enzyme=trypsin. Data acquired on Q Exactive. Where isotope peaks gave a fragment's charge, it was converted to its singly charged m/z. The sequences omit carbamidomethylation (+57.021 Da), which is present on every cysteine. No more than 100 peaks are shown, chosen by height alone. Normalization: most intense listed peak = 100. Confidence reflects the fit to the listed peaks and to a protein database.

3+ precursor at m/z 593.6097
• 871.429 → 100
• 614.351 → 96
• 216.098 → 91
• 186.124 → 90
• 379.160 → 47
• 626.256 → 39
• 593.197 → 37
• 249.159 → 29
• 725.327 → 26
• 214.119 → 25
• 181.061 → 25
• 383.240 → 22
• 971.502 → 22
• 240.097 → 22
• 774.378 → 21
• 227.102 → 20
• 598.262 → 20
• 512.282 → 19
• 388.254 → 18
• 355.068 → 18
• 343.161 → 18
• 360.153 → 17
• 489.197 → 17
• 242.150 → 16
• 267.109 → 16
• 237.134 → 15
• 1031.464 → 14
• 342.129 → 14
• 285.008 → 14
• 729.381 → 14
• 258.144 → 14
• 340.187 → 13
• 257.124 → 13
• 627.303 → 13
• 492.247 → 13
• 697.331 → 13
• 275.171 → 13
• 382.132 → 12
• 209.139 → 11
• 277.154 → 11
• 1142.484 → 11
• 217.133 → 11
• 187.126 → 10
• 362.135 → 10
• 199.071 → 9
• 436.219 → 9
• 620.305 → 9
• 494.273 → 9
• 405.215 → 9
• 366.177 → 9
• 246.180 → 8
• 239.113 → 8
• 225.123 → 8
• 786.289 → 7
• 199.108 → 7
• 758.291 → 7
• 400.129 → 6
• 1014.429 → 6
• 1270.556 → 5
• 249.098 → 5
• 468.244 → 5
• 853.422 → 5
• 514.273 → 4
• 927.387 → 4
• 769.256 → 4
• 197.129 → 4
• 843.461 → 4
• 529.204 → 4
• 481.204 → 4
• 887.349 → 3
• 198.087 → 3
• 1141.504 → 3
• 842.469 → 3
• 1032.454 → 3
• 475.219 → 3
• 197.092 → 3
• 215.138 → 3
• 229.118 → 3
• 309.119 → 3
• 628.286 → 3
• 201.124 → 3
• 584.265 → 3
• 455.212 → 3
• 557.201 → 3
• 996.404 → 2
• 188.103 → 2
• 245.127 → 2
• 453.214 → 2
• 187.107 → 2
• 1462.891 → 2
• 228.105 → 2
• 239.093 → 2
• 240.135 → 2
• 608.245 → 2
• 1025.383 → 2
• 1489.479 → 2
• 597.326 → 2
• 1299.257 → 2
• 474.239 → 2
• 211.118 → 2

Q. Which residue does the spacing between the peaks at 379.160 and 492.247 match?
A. Gap of 113.087 observed, consistent with residue mass 113.084 for leucine or isoleucine (L/I).

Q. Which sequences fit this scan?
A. SQYLQQCPFDEHVK (0.99)

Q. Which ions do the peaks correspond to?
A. 246.180 is y2, 383.240 is y3, 512.282 is y4, 627.303 is y5, 774.378 is y6, 871.429 is y7, 436.219 is y7++, 1031.464 is y8, 216.098 is b2, 379.160 is b3, 492.247 is b4, 620.305 is b5, 494.273 is y4-H2O, 853.422 is y7-H2O, 1014.429 is y8-NH3, 1141.504 is y9-H2O, 1142.484 is y9-NH3, 1270.556 is y10-NH3, 198.087 is b2-H2O, 199.071 is b2-NH3, 362.135 is b3-NH3, 474.239 is b4-H2O, 475.219 is b4-NH3, 188.103 is a2, 360.153 is int. PFD, 366.177 is int. EHV, 382.132 is int. DEH, 405.215 is int. QYL, 481.204 is int. DEHV, 489.197 is int. PFDE, 529.204 is int. FDEH, 626.256 is int. PFDEH, 725.327 is int. PFDEHV

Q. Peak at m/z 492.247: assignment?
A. At m/z 492.247: b4, corresponding to the first 4 residues (SQYL), charge 1+.

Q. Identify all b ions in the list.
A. b2, b3, b4 and b5.

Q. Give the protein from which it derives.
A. Albumin (ALB, P02769, Bos taurus), residues 52 to 65.

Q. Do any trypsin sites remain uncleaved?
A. None present.